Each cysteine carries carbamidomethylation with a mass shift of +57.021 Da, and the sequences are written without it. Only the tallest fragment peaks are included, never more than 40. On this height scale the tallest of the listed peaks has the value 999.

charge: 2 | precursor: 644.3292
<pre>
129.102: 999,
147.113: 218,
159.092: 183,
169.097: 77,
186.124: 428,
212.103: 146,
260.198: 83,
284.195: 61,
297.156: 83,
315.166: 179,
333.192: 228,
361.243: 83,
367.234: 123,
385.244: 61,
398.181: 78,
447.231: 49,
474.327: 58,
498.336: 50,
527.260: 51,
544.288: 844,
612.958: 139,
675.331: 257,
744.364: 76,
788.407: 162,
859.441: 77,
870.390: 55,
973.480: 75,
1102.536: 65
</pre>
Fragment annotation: {"147.11": "y1", "333.19": "y2", "447.23": "y3", "544.29": "y4", "675.33": "y5", "788.41": "y6", "859.44": "y7", "973.48": "y8", "1102.54": "y9", "186.12": "b2", "315.17": "b3", "744.36": "b7", "129.10": "y1-18", "527.26": "y4-17", "169.10": "b2-17", "297.16": "b3-18", "212.10": "internal-PN", "398.18": "internal-PNW", "159.09": "imm. W"}
Peptide matches:
* GKENALMPNWK (0.99)
Error: -0.2 ppm
Intensity explained: 86%
Bond coverage: 9 of 10
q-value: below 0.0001
Protein's organism: Caenorhabditis elegans
Precursor neutral mass: 1286.644 Da
Order not fixed by the main ion series: G1-K2

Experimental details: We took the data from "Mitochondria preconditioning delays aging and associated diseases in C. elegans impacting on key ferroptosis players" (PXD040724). The sample analysed here came from Caenorhabditis elegans. About 4000 worms per sample lysed with a TissueLyser II, in-solution tryptic digestion, micro-SPE clean-up, LC-MS/MS on a Q Exactive. Conditions of this sample: material: whole worms; extract: tryptic digest of worm lysate. Proteins were digested with trypsin. The instrument in this experiment was Q Exactive.